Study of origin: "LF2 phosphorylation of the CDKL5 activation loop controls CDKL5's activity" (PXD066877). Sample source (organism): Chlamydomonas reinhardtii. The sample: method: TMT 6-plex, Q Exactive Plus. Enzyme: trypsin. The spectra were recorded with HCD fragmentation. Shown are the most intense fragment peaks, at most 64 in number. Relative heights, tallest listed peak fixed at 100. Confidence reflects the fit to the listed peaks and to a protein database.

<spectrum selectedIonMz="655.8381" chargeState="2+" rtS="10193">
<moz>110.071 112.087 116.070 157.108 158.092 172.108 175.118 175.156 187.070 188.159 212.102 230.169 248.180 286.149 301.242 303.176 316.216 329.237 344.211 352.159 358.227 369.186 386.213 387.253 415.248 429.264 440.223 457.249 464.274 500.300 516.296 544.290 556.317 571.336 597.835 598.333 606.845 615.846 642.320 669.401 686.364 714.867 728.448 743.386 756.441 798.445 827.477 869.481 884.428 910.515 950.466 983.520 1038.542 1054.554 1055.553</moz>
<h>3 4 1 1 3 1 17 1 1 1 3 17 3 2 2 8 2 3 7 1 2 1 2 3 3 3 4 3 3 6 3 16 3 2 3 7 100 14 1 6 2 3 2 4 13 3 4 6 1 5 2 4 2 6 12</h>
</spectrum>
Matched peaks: 175.118 y1, 303.176 y2, 344.211 b1, 415.248 b2, 544.290 b3, 756.441 b5, 827.477 b6, 157.108 y1-H2O, 158.092 y1-NH3, 286.149 y2-NH3, 386.213 y3-H3PO4, 457.249 y4-H3PO4, 556.317 y5-H3PO4, 669.401 y6-H3PO4, 798.445 y7-H3PO4, 869.481 y8-H3PO4, 910.515 b7-H3PO4, 316.216 a1, 387.253 a2, 516.296 a3, 728.448 a5, 606.845 p-H3PO4²⁺, 112.087 imm(R-NH3), 230.169 cleaved tag
Rank 1: (+229.16)-NAELVAT(+79.97)QR
Probability correct: 0.99
Error: +1.7 ppm
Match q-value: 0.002
Species: Chlamydomonas reinhardtii
Measured neutral mass: 1309.662 Da
Residues whose order the peaks leave open: L4-V5